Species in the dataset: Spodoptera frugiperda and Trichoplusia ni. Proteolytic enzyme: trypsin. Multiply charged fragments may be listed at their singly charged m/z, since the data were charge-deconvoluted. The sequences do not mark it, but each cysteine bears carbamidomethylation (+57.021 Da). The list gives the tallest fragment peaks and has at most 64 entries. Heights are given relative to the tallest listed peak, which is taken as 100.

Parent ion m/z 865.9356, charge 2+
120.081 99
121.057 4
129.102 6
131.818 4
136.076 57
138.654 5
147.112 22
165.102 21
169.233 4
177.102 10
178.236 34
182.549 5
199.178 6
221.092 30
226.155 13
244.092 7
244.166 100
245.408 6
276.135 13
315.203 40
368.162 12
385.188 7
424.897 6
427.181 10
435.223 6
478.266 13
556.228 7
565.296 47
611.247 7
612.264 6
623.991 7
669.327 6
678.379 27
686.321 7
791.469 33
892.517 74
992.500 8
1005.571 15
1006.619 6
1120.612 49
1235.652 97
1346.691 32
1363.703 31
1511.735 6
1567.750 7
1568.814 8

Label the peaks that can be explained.
* 147.112 = y1 +K
* 244.166 = y2 +P
* 315.203 = y3 +A
* 478.266 = y4 +Y
* 565.296 = y5 +S
* 678.379 = y6 +L
* 791.469 = y7 +L
* 892.517 = y8 +T
* 1120.612 = y10 +DL
* 1235.652 = y11 +D
* 1363.703 = y12 +Q
* 221.092 = b2 +YG
* 368.162 = b3 +F
* 611.247 = b5 +QD
* 129.102 = y1-H2O
* 226.155 = y2-H2O
* 1346.691 = y12-NH3
* 1567.750 = b14-NH3
* 244.092 = int. QD
* 276.135 = int. FQ
* 435.223 = int. LSYA
* 120.081 = imm F
* 136.076 = imm Y

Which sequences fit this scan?
YGFQDDLTLLSYAPK, probability 0.99